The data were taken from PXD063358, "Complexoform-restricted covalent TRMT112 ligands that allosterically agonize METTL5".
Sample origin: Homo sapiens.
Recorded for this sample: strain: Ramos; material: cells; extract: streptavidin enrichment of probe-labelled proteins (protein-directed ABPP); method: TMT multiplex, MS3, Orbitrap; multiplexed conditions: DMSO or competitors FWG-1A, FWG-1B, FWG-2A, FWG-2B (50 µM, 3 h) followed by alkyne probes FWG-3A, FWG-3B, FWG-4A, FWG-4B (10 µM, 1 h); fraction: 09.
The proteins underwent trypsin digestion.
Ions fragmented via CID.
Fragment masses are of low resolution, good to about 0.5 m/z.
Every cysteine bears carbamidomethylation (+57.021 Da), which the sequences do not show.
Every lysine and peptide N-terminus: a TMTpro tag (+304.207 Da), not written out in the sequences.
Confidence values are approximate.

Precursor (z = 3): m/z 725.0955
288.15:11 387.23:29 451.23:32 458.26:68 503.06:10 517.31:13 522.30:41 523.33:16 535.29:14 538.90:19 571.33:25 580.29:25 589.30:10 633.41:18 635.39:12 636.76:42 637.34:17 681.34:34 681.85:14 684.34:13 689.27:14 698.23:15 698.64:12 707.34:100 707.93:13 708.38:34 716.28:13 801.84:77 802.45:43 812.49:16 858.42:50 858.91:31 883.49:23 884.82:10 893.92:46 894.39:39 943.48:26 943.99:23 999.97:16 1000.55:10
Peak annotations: y2 = 288.15, y3 = 387.23, y4 = 458.26, y5 = 571.33, y6 = 684.34, y7 = 812.49, y8 = 883.49, b7²⁺ = 538.90, b8²⁺ = 589.30, b10²⁺ = 681.34, b12²⁺ = 801.84, b13²⁺ = 858.42, b14²⁺ = 893.92, b15²⁺ = 943.48, b16²⁺ = 999.97, b8-H2O²⁺ = 580.29, b9-H2O²⁺ = 636.76, a2 = 535.29
What it could be: {"EETLADLTLAQLLAVLR": "confident, 99%"}
Modified residues: only the fixed ones
Precursor mass error: -2.0 ppm
Matched intensity: 51%
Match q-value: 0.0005
Neutral mass: 2172.265 Da
Order not fixed by the main ion series: E1-L7